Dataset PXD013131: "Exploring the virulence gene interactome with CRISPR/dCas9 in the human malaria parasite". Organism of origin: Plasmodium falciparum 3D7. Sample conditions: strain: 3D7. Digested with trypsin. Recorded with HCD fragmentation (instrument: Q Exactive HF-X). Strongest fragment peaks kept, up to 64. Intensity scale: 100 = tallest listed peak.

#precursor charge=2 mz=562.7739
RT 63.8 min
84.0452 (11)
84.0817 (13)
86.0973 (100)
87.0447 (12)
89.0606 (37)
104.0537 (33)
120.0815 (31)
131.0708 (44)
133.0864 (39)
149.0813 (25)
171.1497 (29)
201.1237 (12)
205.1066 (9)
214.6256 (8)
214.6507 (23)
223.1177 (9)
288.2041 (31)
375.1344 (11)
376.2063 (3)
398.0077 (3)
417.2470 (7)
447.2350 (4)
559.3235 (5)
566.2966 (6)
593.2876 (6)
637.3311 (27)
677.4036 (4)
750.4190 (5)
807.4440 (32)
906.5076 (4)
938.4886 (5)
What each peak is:
| m/z | ion |
|---|---|
| 288.2041 | y(2) +LR |
| 566.2966 | y(4) +YD |
| 637.3311 | y(5) +A |
| 750.4190 | y(6) +I |
| 807.4440 | y(7) +G |
| 938.4886 | y(8) +M |
| 375.1344 | b(4) |
| 86.0973 | imm(L/I) |
| 104.0537 | imm(M) |
First choice: DAMGIAYDLR, probability 99%
Modified residues: none | Chemical formula: C48H77N13O16S | Calculated monoisotopic mass: 1123.5332 Da | Error: +0.0 ppm | Share of listed intensity explained: 43% | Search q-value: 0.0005 | Protein match: Uncharacterized protein (PF3D7_0828300, Q8IBB4) | Taxon: Plasmodium falciparum | Residues the ladder does not order: D1-A2, Y7-D8, L9-R10